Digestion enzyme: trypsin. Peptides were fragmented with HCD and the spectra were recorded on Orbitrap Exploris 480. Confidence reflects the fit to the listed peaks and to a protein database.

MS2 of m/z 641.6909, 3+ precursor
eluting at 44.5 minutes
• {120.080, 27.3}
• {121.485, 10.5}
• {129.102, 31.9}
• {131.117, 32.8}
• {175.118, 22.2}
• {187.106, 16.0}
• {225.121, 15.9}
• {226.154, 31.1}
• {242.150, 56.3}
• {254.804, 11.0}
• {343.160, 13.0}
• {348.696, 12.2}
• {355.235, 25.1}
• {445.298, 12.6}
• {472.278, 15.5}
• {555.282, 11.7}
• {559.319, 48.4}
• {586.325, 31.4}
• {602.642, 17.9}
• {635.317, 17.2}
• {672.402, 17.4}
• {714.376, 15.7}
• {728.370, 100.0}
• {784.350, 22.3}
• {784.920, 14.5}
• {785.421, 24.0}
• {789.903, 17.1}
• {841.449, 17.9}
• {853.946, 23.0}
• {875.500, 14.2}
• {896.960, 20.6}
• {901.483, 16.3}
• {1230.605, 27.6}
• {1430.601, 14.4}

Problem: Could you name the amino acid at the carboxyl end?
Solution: Arginine, symbol R.

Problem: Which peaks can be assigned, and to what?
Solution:
y1	175.12
b2-NH3	225.12
internal PK	226.15
b2	242.15
internal NDI	343.16
b3	355.24
y5	559.32
y6	672.40
y13++	728.37
y14++	784.92
y14++ M+1	785.42
y15++	841.45
y16-NH3++	896.96
y8	901.48
y11	1230.61

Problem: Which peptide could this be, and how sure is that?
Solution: IQLLPKEEANDIDAVVR
Chance of being right: 0.99